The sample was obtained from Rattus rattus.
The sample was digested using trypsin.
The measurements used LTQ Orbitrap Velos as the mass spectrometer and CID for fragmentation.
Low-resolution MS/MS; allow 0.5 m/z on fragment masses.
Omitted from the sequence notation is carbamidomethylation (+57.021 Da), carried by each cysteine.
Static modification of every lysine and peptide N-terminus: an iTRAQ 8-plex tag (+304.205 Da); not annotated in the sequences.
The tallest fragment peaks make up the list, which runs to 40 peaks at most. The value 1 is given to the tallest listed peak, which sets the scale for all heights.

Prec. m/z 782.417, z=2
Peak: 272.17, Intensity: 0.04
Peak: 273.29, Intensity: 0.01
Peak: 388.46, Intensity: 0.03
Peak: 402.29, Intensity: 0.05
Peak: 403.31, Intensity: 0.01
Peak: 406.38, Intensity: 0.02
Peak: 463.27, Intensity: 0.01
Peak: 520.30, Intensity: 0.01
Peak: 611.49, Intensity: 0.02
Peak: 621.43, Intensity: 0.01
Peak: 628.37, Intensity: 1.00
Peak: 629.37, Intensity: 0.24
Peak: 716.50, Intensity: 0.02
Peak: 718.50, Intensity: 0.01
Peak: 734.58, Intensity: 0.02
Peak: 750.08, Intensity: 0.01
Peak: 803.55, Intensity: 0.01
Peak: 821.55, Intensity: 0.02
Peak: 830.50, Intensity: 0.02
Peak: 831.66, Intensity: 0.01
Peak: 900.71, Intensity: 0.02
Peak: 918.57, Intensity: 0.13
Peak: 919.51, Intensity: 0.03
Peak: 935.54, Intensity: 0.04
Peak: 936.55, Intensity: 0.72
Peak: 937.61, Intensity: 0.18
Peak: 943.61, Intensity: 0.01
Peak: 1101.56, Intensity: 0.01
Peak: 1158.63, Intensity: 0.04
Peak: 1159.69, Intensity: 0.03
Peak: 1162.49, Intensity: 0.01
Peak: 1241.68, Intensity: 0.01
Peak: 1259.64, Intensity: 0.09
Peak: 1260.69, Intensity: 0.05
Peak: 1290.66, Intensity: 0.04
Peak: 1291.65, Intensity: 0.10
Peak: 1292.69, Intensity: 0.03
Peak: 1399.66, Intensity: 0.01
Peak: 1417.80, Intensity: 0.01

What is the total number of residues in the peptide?
12 residues in total.

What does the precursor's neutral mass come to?
Neutral mass = 2 × (m/z − 1.00728) = 1562.819 Da.

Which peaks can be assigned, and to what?
402.29,y3
403.31,y3 isotope
611.49,y5-NH3
621.43,b4
628.37,y5
629.37,y5 isotope
716.50,b5-H2O
734.58,b5
803.55,b6-H2O
821.55,b6
918.57,b7-H2O
919.51,b7-H2O isotope
936.55,b7
937.61,b7 isotope
1158.63,y11
1159.69,y11 isotope

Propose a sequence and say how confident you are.
- TGGTLSDPEVQR [0.99]

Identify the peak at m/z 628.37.
The peak at m/z 628.37 is assigned to y5, which represents the last 5 residues (PEVQR), charge 1+.

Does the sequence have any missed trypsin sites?
Zero.